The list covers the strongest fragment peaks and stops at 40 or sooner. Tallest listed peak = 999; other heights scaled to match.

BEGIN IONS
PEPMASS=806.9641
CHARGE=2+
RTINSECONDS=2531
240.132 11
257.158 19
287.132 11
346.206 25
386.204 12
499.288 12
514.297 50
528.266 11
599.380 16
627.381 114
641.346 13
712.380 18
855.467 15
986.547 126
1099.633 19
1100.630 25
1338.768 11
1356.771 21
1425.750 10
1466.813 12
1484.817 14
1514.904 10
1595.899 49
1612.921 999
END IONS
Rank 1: KQSAVIPMLWLAQK
How sure: near certain, 99%
Close rivals: none close
PTMs: none | Chemical formula: C75H125N19O18S | Mass error: -2.1 ppm | Intensity explained: 94% | Bonds covered: 8 of 13 | Protein: NADH-quinone oxidoreductase chain E (nuoE, A0A0H3C808) | Stretches of unproven order: S3-V5, P7-M8, L9-L11
What each peak is: 346.206 y3 +AQK, 986.547 y8, 1099.633 y9 +I, 1356.771 y12 +SAV, 1484.817 y13 +Q, 257.158 b2 +KQ, 514.297 b5 +SAV, 627.381 b6 +I, 855.467 b8 +PM, 1338.768 b12, 1466.813 b13 +Q, 240.132 b2-NH3, 1612.921 parent, 287.132 int QSA, 386.204 int QSAV, 528.266 int PMLW, 641.346 int PMLWL, 712.380 int PMLWLA, 1100.630 y9 13C

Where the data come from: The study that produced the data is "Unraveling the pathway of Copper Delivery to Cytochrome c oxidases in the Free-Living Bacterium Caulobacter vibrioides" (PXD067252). Sample species: Caulobacter vibrioides NA1000. Experimental condition: strain: NA1000; material: whole cells. The protease here was trypsin. Instrument for these spectra: timsTOF Pro.